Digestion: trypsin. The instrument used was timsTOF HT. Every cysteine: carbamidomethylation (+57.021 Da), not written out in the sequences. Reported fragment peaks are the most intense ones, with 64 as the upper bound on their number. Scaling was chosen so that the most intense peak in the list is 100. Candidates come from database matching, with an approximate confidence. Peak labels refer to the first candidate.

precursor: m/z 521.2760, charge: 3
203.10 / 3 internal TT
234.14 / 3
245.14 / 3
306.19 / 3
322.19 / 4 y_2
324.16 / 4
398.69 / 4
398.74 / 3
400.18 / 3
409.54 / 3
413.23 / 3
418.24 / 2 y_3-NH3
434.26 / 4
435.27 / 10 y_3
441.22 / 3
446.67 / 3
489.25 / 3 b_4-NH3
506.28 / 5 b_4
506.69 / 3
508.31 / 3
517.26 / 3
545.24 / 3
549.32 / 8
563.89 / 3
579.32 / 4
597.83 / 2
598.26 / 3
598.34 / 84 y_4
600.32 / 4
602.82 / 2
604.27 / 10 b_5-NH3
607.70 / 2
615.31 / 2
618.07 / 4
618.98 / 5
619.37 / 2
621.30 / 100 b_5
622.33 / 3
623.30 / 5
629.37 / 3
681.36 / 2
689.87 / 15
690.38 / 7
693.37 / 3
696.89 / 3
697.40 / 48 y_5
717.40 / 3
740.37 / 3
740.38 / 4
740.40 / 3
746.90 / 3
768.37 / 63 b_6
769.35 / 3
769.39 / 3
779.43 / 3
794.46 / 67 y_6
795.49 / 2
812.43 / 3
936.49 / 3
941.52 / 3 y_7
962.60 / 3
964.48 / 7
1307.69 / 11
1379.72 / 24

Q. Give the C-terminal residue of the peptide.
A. Arginine, written R.

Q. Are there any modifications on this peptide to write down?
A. None.

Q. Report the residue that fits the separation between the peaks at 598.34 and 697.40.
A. The two peaks differ by 99.06; this matches valine (V), residue mass 99.07.

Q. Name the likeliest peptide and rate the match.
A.
1) RFTTDFPVYLFR [99%]

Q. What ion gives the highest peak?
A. The ion b_5 gives the peak at m/z 621.30; it corresponds to the first 5 residues (RFTTD), charge 1+.

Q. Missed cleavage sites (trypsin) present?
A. 1 altogether: after R1.

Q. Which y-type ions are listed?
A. y2, y3, y4, y5, y6 and y7.

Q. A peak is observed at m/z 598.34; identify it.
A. m/z 598.34 represents y_4, namely the last 4 residues (YLFR), charge 1+.